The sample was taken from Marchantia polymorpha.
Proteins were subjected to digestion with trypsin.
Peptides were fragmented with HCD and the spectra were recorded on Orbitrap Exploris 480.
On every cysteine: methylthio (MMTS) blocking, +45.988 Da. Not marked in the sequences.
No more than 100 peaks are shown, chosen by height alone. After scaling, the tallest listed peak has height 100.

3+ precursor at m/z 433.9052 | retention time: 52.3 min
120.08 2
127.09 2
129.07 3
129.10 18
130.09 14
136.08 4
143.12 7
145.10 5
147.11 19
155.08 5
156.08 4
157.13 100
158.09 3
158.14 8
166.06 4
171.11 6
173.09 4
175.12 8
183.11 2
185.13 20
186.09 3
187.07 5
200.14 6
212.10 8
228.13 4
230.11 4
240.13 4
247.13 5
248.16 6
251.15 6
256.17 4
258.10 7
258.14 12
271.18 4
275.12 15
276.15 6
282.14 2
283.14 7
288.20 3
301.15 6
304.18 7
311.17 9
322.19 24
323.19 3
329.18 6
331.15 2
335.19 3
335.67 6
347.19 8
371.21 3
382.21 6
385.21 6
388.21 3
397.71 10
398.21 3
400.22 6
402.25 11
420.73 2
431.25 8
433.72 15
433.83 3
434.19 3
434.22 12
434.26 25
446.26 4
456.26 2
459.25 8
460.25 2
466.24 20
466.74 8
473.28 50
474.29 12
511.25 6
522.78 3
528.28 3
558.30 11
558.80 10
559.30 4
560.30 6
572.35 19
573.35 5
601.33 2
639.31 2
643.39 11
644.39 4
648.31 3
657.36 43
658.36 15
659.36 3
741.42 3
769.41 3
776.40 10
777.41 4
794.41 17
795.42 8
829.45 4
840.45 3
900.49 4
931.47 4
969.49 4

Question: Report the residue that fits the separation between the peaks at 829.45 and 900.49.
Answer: Measured gap 71.04 versus residue mass 71.04: a match to alanine (A).

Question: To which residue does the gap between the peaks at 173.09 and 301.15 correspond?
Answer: The spacing comes out at 128.06. That corresponds to glutamine (Q), residue mass 128.06.

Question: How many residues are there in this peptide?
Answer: It has 13 residues.

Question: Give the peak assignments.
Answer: y1 +R 175.12; y2 +I 288.20; y3 +N 402.25; y4 +A 473.28; y5 +V 572.35; y6 +A 643.39; y8 +GE 829.45; y9 +A 900.49; b2 +AT 173.09; b3 +Q 301.15; b4 +V 400.22; b6 +AG 528.28; y1-NH3 158.09; y2-NH3 271.18; y4-NH3 456.26; b2-H2O 155.08; b3-H2O 283.14; b4-H2O 382.21; b6-NH3 511.25; b7-H2O 639.31; a2 145.10; int. VAG 228.13; int. TQV-H2O 311.17; int. TQV 329.18; y4 isotope 474.29; y5 isotope 573.35; y6 isotope 644.39

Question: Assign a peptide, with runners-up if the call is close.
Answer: ATQVAGEAVANIR, 0.99

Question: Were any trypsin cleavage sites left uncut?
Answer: Zero missed sites.

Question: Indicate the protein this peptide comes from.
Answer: Uncharacterized protein (Mp_3g11830, A0AAF6AZU5), residues 923 to 935; it is shared, with other genes numbering 1.

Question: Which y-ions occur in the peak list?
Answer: y1, y2, y3, y4, y5, y6, y8 and y9.

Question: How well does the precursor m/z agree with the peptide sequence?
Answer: m/z (calc) = 433.9054; error = -0.4 ppm.